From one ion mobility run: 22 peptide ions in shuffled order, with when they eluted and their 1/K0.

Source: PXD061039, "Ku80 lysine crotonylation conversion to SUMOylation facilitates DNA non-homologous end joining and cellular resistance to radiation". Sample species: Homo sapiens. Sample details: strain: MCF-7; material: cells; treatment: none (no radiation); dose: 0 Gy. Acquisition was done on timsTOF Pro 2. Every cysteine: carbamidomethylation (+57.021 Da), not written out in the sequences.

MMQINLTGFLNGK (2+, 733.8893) RT 70.4 min; 1/K0 = 1.036
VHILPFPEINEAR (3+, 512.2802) RT 49.4 min; 1/K0 = 0.815
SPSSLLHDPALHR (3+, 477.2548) RT 16.6 min; 1/K0 = 0.766
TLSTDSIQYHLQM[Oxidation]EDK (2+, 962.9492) RT 27.6 min; 1/K0 = 1.190
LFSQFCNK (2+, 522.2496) RT 20.5 min; 1/K0 = 0.861
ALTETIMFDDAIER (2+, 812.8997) RT 58.1 min; 1/K0 = 1.077
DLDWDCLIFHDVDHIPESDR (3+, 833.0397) RT 74.1 min; 1/K0 = 0.987
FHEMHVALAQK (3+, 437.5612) RT 10.5 min; 1/K0 = 0.813
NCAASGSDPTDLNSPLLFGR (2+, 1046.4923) RT 53.8 min; 1/K0 = 1.196
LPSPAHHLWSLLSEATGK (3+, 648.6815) RT 57.7 min; 1/K0 = 0.864
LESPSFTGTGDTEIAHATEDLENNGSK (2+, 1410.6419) RT 47.4 min; 1/K0 = 1.343
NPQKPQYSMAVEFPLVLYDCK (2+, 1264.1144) RT 68.7 min; 1/K0 = 1.331
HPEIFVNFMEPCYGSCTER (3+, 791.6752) RT 54.5 min; 1/K0 = 0.909
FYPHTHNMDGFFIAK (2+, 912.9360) RT 34.4 min; 1/K0 = 1.171
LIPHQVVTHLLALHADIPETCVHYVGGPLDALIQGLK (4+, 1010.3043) RT 79.6 min; 1/K0 = 1.077
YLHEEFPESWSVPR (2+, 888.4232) RT 43.5 min; 1/K0 = 1.113
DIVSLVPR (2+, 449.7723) RT 42.3 min; 1/K0 = 0.808
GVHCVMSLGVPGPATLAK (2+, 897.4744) RT 42.8 min; 1/K0 = 1.156
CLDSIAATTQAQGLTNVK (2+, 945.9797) RT 39.6 min; 1/K0 = 1.256
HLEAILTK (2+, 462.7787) RT 11.9 min; 1/K0 = 0.851
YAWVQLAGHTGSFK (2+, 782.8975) RT 38.1 min; 1/K0 = 1.097
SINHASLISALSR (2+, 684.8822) RT 28.7 min; 1/K0 = 0.992